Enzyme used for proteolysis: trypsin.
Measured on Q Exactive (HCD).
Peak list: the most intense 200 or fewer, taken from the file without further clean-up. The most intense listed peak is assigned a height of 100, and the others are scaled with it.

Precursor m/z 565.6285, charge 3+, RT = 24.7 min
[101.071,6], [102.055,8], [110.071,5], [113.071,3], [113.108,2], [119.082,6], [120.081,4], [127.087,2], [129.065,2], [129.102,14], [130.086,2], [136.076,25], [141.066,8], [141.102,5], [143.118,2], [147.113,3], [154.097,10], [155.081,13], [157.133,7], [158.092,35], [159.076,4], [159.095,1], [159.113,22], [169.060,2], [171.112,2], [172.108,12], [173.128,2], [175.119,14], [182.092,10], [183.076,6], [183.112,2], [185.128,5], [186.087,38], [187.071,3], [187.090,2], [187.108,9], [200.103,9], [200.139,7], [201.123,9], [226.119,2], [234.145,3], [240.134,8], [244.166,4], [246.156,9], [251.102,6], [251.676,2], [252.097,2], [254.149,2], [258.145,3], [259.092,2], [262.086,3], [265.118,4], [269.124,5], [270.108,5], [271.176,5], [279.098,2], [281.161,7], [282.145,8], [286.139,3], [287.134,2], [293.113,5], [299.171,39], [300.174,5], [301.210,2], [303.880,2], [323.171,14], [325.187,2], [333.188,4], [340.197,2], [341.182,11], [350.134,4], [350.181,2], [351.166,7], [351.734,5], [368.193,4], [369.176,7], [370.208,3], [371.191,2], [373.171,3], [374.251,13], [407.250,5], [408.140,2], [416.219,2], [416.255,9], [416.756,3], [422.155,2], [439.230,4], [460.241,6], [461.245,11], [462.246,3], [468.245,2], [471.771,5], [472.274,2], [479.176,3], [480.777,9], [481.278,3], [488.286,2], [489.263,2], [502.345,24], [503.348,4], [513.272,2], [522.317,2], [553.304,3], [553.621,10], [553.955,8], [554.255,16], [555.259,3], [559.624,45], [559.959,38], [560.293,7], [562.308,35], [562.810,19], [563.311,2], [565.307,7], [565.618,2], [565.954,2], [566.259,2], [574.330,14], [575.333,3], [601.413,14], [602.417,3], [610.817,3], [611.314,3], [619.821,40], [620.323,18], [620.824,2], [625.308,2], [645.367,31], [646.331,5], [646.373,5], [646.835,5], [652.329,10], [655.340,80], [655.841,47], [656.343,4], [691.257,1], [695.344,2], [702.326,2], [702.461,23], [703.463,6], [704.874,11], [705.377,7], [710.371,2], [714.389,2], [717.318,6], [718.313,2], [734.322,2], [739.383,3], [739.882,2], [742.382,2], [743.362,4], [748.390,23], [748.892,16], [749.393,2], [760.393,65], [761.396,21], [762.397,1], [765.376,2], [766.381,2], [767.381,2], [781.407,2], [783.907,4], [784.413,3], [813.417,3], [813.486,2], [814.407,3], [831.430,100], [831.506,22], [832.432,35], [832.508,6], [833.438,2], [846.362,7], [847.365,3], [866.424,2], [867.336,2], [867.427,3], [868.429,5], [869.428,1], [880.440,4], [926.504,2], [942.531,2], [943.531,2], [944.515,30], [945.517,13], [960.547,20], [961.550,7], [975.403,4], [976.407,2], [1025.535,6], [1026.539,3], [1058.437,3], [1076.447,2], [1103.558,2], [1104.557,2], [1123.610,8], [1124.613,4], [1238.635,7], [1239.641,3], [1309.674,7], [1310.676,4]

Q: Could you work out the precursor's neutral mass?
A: Taking the proton mass 1.00728 off the m/z and then multiplying by 3 gives 1693.864 Da.

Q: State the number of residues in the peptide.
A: The peptide is 15 residues long.

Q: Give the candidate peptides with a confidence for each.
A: QASVADYEETVKKAR
Confidence in the match: very high

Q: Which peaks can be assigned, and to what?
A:
101.071,a1
102.055,E immonium
136.076,Y immonium
141.066,int(AS-H2O)
143.118,int(VA-CO)
158.092,y1-NH3
159.076,int(AS)
159.095,y1-NH3 isotope
159.113,int(SV-CO)
171.112,int(VA)
172.108,a2
173.128,int(TV-CO)
175.119,y1
182.092,b2-H2O
183.076,b2-NH3
183.112,int(TV-H2O)
187.071,int(AD)
187.108,int(SV)
200.103,b2
200.139,int(KA)
201.123,int(TV)
240.134,int(ASV-H2O)
246.156,y2
251.102,int(DY-CO)
251.676,y4++
258.145,int(ASV)
259.092,int(EE)
265.118,int(YE-CO)
269.124,b3-H2O
270.108,b3-NH3
279.098,int(DY)
286.139,int(VAD)
287.134,b3
293.113,int(YE)
301.210,y5++
350.134,int(ADY)
351.734,y6++
368.193,b4-H2O
369.176,b4-NH3
373.171,int(SVAD)
374.251,y3
407.250,y7-H2O++
408.140,int(DYE)
416.255,y7++
416.756,y7++ isotope
422.155,int(YEE)
439.230,b5-H2O
471.771,y8-H2O++
472.274,y8-H2O++ isotope
479.176,int(ADYE)
480.777,y8++
481.278,y8++ isotope
502.345,y4
503.348,y4 isotope
553.304,y9-H2O++
554.255,b6-H2O
555.259,b6-H2O isotope
559.624,parent-H2O+++
559.959,parent-H2O+++ isotope
560.293,parent-H2O+++ 2nd isotope
562.308,y9++
562.810,y9++ isotope
563.311,y9++ 2nd isotope
601.413,y5
602.417,y5 isotope
610.817,y10-H2O++
611.314,y10-H2O++ isotope
619.821,y10++
620.323,y10++ isotope
620.824,y10++ 2nd isotope
646.331,y11-H2O++
646.835,y11-H2O++ isotope
655.340,y11++
655.841,y11++ isotope
656.343,y11++ 2nd isotope
702.461,y6
703.463,y6 isotope
704.874,y12++
705.377,y12++ isotope
717.318,b7-H2O
739.383,y13-H2O++
739.882,y13-H2O++ isotope
748.390,y13++
748.892,y13++ isotope
749.393,y13++ 2nd isotope
783.907,y14++
784.413,y14++ isotope
813.486,y7-H2O
831.506,y7
832.508,y7 isotope
846.362,b8-H2O
847.365,b8-H2O isotope
942.531,y8-H2O
943.531,y8-H2O isotope
960.547,y8
961.550,y8 isotope
975.403,b9-H2O
976.407,b9-H2O isotope
1076.447,b10-H2O
1123.610,y9
1124.613,y9 isotope
1238.635,y10
1239.641,y10 isotope
1309.674,y11
1310.676,y11 isotope

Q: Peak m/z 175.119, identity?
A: Ion: y1. m/z: 175.119. Corresponds to the last residue (R), charge 1+.